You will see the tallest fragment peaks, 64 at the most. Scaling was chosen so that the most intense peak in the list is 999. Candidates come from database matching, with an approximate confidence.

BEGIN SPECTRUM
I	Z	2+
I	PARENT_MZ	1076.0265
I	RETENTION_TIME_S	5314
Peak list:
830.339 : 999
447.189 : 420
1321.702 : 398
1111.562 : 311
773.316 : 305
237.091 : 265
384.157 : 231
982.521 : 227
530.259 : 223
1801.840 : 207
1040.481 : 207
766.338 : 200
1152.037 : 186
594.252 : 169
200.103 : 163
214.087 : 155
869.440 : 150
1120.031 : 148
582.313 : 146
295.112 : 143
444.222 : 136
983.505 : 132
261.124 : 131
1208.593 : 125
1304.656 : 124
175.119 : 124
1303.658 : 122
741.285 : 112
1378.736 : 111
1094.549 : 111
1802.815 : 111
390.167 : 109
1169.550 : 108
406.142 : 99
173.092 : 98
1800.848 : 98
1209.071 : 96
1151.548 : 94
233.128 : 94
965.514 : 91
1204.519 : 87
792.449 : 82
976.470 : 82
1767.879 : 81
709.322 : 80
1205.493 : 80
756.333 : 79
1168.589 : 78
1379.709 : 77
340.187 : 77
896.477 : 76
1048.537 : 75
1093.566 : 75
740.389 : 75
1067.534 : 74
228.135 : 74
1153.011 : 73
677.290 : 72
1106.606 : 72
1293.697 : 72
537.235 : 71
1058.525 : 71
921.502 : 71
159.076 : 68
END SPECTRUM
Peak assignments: 237.091 y2, 384.157 y3, 830.339 y6, 1040.481 y8, 530.259 b5, 869.440 b8, 982.521 b9, 1111.562 b10, 1321.702 b12, 1767.879 b15, 173.092 y2-CH4SO, 766.338 y6-CH4SO, 1093.566 b10-H2O, 1094.549 b10-NH3, 1293.697 a12, 340.187 int. PEL, 447.189 int. PYE[Carbamidomethyl], 582.313 int. PELLE, 594.252 int. PYE[Carbamidomethyl]F
Rank 1: TNGKEPELLEPIPYE[Carbamidomethyl]FM[Oxidation]A
Match confidence: weak, 40%
Neutral mass: 2150.038 Da

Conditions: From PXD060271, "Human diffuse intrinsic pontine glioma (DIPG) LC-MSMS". Biological source: Homo sapiens. Digested with trypsin. Run on Q Exactive HF, fragmented with HCD.